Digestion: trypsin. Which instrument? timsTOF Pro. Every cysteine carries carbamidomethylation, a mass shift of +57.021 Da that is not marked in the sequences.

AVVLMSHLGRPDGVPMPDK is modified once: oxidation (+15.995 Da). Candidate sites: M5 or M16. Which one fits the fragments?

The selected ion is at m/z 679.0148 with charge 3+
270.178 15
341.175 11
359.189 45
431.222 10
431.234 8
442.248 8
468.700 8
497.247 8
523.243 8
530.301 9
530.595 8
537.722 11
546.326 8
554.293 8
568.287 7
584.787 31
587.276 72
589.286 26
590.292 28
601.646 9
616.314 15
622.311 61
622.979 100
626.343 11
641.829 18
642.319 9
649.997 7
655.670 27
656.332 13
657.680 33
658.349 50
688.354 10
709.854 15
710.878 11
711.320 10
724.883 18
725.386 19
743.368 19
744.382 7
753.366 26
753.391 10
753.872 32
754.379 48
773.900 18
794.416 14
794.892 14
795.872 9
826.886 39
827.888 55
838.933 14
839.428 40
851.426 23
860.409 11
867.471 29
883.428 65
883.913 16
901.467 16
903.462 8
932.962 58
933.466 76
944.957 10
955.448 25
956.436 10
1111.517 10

It is on M5, making the peptide AVVLM(+15.99)SHLGRPDGVPMPDK. The fragment evidence, y_11(2+) at 584.787, y_5 at 587.276 and b_7 at 754.379, agrees with M5 but not with M16.

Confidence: confident
What each peak is: y_17(2+) M+1 933.466, y_5 587.276, y_16(2+) 883.428, y_17(3+) 622.311, y_17(2+) 932.962, b_7 754.379, y_3 359.189, y_15(2+) 826.886, parent-CH4SO(3+) 657.680, y_11(2+) 584.787, b_8 867.471, y_16(3+) 589.286, y_9 955.448, y_16-CH4SO(2+) 851.426, b_14(2+) M+1 725.386, y_7 743.368, b_14(2+) 724.883, y_13(2+) 709.854, b_3 270.178, y_15-CH4SO(2+) 794.892, b_16(2+) 838.933, y_3-H2O 341.175, b_18(2+) 944.957, y_14(2+) 753.391, b_5 530.301, y_14-H2O(2+) 744.382